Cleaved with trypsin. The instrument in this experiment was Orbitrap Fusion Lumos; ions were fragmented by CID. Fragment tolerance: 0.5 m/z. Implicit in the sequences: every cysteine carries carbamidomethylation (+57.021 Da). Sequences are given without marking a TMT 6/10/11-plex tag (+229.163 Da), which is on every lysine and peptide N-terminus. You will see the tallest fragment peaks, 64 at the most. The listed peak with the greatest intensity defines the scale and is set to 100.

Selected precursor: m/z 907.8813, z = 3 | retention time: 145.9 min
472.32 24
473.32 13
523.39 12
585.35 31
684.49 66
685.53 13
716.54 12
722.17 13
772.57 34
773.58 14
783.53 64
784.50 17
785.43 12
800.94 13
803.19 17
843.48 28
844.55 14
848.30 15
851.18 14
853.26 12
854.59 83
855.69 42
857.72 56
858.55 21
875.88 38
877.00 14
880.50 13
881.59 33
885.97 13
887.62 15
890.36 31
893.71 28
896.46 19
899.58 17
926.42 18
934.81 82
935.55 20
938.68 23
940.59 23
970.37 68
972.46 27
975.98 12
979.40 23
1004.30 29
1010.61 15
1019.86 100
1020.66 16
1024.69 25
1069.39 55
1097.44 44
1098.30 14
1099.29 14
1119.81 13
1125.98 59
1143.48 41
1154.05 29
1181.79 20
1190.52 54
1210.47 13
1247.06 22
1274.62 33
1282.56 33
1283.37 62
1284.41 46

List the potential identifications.
IELVVAPAGVTLKEANEILQR
Match probability: 99%

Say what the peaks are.
843.48 (y7); 972.46 (y8); 722.17 (y10 2+); 885.97 (y14 2+); 934.81 (y15 2+); 970.37 (y16 2+); 1019.86 (y17 2+); 1069.39 (y18 2+); 1125.98 (y19 2+); 1190.52 (y20 2+); 472.32 (b2); 585.35 (b3); 684.49 (b4); 783.53 (b5); 854.59 (b6); 875.88 (b13 2+); 975.98 (b15 2+); 1097.44 (b17 2+); 1154.05 (b18 2+); 1210.47 (b19 2+); 1274.62 (b20 2+); 772.57 (y11 2+ or y6); 685.53 (b4 M+1); 784.50 (b5 M+1); 844.55 (y7 M+1); 855.69 (b6 M+1)

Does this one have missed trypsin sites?
1; cleavage was missed after K13.